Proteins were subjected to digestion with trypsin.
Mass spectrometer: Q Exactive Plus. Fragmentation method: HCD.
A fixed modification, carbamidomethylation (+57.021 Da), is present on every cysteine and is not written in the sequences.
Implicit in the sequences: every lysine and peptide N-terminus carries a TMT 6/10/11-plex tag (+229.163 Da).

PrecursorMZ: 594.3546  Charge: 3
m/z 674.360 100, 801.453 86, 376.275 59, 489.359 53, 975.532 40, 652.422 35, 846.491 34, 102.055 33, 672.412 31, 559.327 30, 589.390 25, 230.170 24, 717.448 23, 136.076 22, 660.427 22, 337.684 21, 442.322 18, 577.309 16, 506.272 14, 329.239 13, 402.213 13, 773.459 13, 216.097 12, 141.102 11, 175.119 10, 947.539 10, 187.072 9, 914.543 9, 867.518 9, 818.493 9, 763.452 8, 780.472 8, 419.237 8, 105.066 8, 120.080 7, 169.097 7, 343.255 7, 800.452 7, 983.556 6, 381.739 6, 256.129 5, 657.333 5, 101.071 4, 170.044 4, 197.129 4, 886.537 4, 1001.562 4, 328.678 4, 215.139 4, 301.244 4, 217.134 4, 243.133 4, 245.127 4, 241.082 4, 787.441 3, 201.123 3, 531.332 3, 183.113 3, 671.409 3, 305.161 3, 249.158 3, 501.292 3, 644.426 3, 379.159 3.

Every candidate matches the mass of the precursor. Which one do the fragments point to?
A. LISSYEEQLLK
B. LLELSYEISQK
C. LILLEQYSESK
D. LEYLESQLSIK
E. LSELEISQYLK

It's E: LSELEISQYLK. Per candidate, the matched b and y ions number 3 for A, 2 for B, 2 for C, 3 for D and 11 for E.

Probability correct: 0.99
Ions assigned:
| m/z | ion |
|---|---|
| 376.275 | y1 |
| 489.359 | y2 |
| 652.422 | y3 |
| 780.472 | y4 |
| 867.518 | y5 |
| 343.255 | b1 |
| 559.327 | b3 |
| 672.412 | b4 |
| 801.453 | b5 |
| 914.543 | b6 |
| 1001.562 | b7 |
| 763.452 | y4-NH3 |
| 983.556 | b7-H2O |
| 531.332 | a3 |
| 773.459 | a5 |
| 886.537 | a6 |
| 379.159 | int. SQY |
| 101.071 | imm. Q |
| 102.055 | imm. E |
| 136.076 | imm. Y |
| 230.170 | intact tag |